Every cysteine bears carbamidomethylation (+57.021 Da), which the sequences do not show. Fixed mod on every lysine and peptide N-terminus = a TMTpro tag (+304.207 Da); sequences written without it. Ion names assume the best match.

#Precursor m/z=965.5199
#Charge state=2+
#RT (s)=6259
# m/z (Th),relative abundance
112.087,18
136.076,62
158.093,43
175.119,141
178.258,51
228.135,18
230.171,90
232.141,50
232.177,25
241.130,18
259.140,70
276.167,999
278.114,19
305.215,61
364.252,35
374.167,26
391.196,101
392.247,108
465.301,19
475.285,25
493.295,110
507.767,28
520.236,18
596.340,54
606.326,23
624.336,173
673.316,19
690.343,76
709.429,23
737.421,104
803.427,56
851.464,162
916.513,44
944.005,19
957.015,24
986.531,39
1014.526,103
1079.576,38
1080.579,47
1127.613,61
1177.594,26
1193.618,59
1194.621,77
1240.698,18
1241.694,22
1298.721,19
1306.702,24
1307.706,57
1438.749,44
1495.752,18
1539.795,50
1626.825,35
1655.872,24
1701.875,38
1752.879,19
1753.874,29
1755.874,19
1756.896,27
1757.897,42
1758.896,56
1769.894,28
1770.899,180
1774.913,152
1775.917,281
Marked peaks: 276.167 [y(2)], 624.336 [b(3)], 851.464 [b(5)], 175.119 [y(1)], 493.295 [b(2)], 392.247 [b(1)], 737.421 [b(4)], 1014.526 [b(6)], 391.196 [y(3)], 1194.621 [y(10) iso1], 690.343 [y(6)], 259.140 [y(2)-NH3], 136.076 [immonium Y], 1127.613 [b(7)], 305.215 [intact tag], 1193.618 [y(10)], 803.427 [y(7)], 596.340 [a(3)], 1080.579 [y(9) iso1], 916.513 [y(8)], 158.093 [y(1)-NH3], 986.531 [a(6)], 1079.576 [y(9)], 364.252 [a(1)], 374.167 [y(3)-NH3], 475.285 [b(2)-H2O], 957.015 [precursor-NH3++], 1306.702 [y(11)], 709.429 [a(4)], 606.326 [b(3)-H2O], 1241.694 [b(8) iso1], 673.316 [y(6)-NH3], 465.301 [a(2)], 278.114 [int. NY], 520.236 [y(4)], 112.087 [immonium R-NH3], 228.135 [int. IN], 1240.698 [b(8)]
Match: STMINYLLGLEDTR (very strong)
Modified residues: only the fixed ones; Molecular formula: C78[13C]7H141N19[15N]2O27S; Monoisotopic mass: 1929.0202 Da; Precursor error: +2.6 ppm; Explained intensity: 69%; Backbone bonds with an ion: 12 of 13; Protein match: Sarcalumenin (Srl, Q7TQ48); Protein positions: 106-119; Order not shown by the fragments: G9-L10

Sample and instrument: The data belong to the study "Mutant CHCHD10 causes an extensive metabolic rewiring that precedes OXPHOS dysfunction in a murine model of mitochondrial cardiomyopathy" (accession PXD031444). Biological source: Mus musculus. Recorded for this sample: material: heart. Protease for the digest: trypsin. Acquisition details: instrument Orbitrap Fusion Lumos, fragmentation HCD.